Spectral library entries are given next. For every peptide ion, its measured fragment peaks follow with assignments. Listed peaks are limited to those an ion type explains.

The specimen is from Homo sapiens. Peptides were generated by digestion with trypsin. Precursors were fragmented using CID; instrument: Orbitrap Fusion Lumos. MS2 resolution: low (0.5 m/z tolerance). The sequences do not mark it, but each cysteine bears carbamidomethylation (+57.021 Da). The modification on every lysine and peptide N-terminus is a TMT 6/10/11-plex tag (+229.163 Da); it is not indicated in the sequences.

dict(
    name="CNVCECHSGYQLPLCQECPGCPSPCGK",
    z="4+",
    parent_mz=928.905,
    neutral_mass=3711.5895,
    masses=[1512.47,1420.47,1340.38,1263.05,1188.68,1183.35,1118.70,1074.58,1054.83,988.72,974.76,875.54,874.56,869.72,813.09,749.05,691.42,690.39,675.00,595.03,593.40,437.86,433.33,345.83],
    heights=[6.8,27.0,5.6,35.5,11.7,36.8,6.7,2.9,13.0,10.0,14.7,20.1,54.7,100.0,18.5,4.7,4.6,20.5,15.4,37.3,3.0,9.4,3.1,5.7],
    label=["b23^2","b21^2","b20^2","b18^2 or y20^2","y9","b17^2","b16^2","y8-NH3","b15^2","y15^2","b14^2","y6+i","y6","b12^2","b11^2","b10^2","y4+i","y4","y10^2","y9^2","y3","y6^2","y2","y4^2"]
)
Probability correct: 0.99